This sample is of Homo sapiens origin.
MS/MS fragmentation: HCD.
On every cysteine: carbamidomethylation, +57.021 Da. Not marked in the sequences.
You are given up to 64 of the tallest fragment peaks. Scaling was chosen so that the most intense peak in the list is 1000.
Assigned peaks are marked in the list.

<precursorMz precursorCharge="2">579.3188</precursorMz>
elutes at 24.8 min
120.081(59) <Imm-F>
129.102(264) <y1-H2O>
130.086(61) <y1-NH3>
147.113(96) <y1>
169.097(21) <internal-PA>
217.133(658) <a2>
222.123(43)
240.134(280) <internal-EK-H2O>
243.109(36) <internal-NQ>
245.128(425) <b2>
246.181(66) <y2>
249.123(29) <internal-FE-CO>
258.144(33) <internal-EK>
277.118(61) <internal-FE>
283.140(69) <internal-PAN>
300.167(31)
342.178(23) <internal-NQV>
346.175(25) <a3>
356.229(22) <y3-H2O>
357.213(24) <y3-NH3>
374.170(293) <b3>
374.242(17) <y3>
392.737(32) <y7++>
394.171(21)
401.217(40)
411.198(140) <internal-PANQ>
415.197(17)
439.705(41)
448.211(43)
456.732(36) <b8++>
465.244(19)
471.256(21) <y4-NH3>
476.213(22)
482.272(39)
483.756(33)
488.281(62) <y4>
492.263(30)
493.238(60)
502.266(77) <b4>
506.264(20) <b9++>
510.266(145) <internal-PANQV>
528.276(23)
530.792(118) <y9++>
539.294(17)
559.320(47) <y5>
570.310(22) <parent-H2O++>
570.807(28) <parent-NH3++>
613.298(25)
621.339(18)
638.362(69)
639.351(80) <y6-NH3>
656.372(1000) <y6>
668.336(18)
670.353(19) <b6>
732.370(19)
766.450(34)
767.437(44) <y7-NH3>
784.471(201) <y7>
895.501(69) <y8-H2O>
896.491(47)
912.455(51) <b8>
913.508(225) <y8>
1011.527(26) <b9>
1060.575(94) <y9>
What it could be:
1. PFEKPANQVK | 99%
Modified residues: none | Error: -0.9 ppm | From protein: Cyclin-dependent kinase 14 (CDK14, O94921) | Location: 82-91 | Observed mass: 1156.623 Da | Order not shown by the fragments: none